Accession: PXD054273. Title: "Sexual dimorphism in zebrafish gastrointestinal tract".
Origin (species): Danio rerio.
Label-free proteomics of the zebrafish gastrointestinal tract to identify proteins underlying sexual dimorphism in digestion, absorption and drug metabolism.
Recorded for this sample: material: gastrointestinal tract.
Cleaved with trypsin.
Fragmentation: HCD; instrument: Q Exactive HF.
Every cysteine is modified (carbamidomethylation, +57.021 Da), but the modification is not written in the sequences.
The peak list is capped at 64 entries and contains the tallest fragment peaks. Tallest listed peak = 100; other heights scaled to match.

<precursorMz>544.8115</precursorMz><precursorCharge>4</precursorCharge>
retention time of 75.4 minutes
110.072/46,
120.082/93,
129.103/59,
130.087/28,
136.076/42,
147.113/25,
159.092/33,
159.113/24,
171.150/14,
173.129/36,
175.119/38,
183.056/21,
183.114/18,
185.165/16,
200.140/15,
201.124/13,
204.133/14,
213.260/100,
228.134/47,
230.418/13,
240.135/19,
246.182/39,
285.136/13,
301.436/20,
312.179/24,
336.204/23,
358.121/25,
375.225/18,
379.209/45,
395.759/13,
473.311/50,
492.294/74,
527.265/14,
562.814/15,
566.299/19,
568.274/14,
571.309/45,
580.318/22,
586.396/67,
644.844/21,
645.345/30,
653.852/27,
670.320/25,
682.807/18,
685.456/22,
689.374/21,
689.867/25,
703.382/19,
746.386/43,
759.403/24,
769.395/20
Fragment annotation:
147.11	y1 +K
246.18	y2 +V
473.31	y4 +NI
586.40	y5 +L
685.46	y6 +V
336.20	b3 +VVH
492.29	b5 +GV
580.32	b11^2
653.85	b12^2 +F
689.37	b13^2 +A
746.39	b14^2 +N
129.10	y1-H2O
130.09	y1-NH3
571.31	b11-H2O^2
644.84	b12-H2O^2
645.35	b12-NH3^2
171.15	a2
173.13	internal IS-CO
183.11	internal IS-H2O
200.14	internal LN-CO
201.12	internal IS
228.13	internal LN
110.07	Imm-H
120.08	Imm-F
Best match: VVHGVISQHTTFANVLNIVK
Match confidence: near certain, 99%
Molecular formula: C99H162N28O27
Calculated mass: 2175.2164 Da
Share of listed intensity explained: 57%
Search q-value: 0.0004
Protein: 1-phosphatidylinositol phosphodiesterase (LOC100000275, A0A8M9NZW1)
Protein's organism: Danio rerio
Precursor neutral mass: 2175.217 Da
Order not fixed by the main ion series: V1-H3, G4-V5, I6-T11, N17-I18